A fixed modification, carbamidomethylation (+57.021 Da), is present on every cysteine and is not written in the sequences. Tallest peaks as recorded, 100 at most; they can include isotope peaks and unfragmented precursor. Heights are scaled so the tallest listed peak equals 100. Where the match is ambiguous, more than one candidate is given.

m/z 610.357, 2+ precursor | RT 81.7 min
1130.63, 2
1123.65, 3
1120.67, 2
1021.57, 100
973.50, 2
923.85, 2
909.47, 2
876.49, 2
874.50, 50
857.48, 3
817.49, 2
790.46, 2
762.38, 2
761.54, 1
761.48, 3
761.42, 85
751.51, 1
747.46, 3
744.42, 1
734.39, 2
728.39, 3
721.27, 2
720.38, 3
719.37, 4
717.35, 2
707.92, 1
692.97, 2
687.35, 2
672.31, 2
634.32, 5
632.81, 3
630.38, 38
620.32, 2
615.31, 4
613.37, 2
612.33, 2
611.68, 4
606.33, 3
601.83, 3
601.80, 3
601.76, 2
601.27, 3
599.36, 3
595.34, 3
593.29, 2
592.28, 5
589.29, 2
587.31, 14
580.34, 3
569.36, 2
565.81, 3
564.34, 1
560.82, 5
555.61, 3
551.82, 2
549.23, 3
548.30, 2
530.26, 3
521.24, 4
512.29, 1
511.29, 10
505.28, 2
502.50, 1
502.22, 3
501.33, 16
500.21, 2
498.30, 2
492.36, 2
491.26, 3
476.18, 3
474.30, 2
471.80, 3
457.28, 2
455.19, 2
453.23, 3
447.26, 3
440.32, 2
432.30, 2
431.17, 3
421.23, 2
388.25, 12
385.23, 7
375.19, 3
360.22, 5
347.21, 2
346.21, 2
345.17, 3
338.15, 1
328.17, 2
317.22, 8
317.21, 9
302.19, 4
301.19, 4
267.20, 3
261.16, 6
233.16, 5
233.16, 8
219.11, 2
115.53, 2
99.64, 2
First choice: VVFLMELAGLK
Match confidence: firm
Runners-up: n/a
Mods: none | Chemical formula: C58H98N12O14S | Calculated monoisotopic mass: 1218.7046 Da | Cleavages seen: 8 of 10 | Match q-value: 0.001 | Observed mass: 1218.699 Da | Order not shown by the fragments: G9-K11
Interpreted peaks: 317.22: y3+, 388.25: y4+, 501.33: y5+, 630.38: y6+, 761.42: y7+, 874.50: y8+, 1021.57: y9+, 511.29: y9++, 560.82: y10++, 346.21: b3+, 719.37: b6+, 857.48: y8-NH3+, 551.82: y10-H2O++, 521.24: FLME internal

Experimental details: Digestion of the proteins employed trypsin.